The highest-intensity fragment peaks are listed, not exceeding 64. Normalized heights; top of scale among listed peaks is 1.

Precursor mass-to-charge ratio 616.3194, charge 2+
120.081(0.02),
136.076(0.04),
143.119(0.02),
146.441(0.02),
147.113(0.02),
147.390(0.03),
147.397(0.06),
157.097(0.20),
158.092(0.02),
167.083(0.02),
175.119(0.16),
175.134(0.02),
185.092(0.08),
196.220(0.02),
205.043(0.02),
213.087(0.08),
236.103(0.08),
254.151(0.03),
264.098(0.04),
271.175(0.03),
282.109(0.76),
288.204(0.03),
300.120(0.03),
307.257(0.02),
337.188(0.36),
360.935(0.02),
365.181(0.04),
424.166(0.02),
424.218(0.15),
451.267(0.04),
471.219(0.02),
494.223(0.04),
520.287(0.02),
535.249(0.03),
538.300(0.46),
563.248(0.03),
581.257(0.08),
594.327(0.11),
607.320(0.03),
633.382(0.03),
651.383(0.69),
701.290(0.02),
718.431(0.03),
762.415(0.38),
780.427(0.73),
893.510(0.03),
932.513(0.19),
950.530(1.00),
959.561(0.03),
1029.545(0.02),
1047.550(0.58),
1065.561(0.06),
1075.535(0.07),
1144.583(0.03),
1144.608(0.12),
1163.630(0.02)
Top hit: SPD(-18.01)GLEISYIR, 90%
Chemical formula: C55H86N14O18 | Monoisotopic mass: 1230.6245 Da | Backbone bonds with an ion: 10 of 10 | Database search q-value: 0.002 | From protein: Fatty acid-binding protein, muscle (LOC113493519, A0A7E5VGA5) | Residues: 97-107
Interpreted peaks:
ion	m/z
y1	175.119
y2	288.204
y3	451.267
y4	538.300
y5	651.383
y6	780.427
y7	893.510
y8	950.530
y9	1047.550
y10	1144.608
b2	185.092
b3	282.109
b6	581.257
y1-NH3	158.092
y2-NH3	271.175
y4-H2O	520.287
y6-H2O	762.415
y9-H2O	1029.545
b2-H2O	167.083
b3-H2O	264.098
b6-H2O	563.248
a2	157.097
parent-H2O^2+	607.320
internal PD(-18.01)GL	365.181
internal PD(-18.01)GLE	494.223
immonium Y	136.076

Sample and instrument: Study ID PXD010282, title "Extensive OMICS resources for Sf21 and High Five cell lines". Species in the dataset: Spodoptera frugiperda and Trichoplusia ni. Experimental condition: strain: High Five; material: cells; extract: tryptic peptides, high pH reversed-phase prefractionated; method: MaxQuant Andromeda peak list, HCD FTMS. The digestion used trypsin. Processing: isotope clusters collapsed and converted to charge 1; other peaks left as measured.